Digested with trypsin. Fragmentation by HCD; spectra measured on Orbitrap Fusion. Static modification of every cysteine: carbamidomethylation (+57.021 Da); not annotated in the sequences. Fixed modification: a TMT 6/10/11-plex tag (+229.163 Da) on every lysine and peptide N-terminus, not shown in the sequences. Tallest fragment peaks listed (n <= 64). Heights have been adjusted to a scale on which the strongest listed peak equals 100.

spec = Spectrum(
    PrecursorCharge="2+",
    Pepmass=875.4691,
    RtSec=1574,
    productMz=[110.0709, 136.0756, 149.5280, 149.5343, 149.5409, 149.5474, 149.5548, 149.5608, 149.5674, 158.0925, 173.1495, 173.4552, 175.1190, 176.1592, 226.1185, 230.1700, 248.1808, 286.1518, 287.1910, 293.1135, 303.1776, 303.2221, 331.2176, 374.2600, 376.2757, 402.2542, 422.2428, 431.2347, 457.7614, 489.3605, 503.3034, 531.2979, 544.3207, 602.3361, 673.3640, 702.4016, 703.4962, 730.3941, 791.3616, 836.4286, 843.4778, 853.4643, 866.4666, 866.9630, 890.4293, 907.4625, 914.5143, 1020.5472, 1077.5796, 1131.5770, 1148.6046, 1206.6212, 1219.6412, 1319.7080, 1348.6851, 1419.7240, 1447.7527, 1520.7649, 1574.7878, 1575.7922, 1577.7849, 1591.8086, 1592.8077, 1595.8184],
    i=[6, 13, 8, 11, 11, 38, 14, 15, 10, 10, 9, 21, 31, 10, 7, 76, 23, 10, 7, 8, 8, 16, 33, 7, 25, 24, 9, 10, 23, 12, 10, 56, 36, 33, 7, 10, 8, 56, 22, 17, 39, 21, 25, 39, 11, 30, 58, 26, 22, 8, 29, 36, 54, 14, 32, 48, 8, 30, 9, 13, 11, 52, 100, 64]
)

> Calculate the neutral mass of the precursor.
M = (m/z − 1.00728) × 2 = 1748.924 Da.

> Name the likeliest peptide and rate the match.
TAEAQLAYELQGAR 99%

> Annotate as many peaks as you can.
230.1700 -> cleaved tag, 914.5143 -> b7, 531.2979 -> b3, 730.3941 -> b5, 1219.6412 -> y11, 1419.7240 -> y13, 843.4778 -> b6, 866.9630 -> parent-NH3++, 1206.6212 -> b9, 544.3207 -> y5, 602.3361 -> b4, 331.2176 -> b1, 1348.6851 -> y12, 175.1190 -> y1, 907.4625 -> y8, 1148.6046 -> y10, 1020.5472 -> y9, 866.4666 -> parent-H2O++, 402.2542 -> b2, 1077.5796 -> b8, 836.4286 -> y7, 303.2221 -> a1, 1319.7080 -> b10, 136.0756 -> imm(Y), 890.4293 -> y8-NH3, 503.3034 -> a3, 431.2347 -> y4, 158.0925 -> y1-NH3, 286.1518 -> y3-NH3, 702.4016 -> a5, 293.1135 -> internal YE, 1131.5770 -> y10-NH3, 303.1776 -> y3, 1447.7527 -> b11, 673.3640 -> y6, 374.2600 -> a2

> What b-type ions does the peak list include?
b1, b2, b3, b4, b5, b6, b7, b8, b9, b10 and b11.

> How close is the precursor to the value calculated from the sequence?
The calculated m/z is 875.4703, so the error is -1.3 ppm.

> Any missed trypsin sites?
None.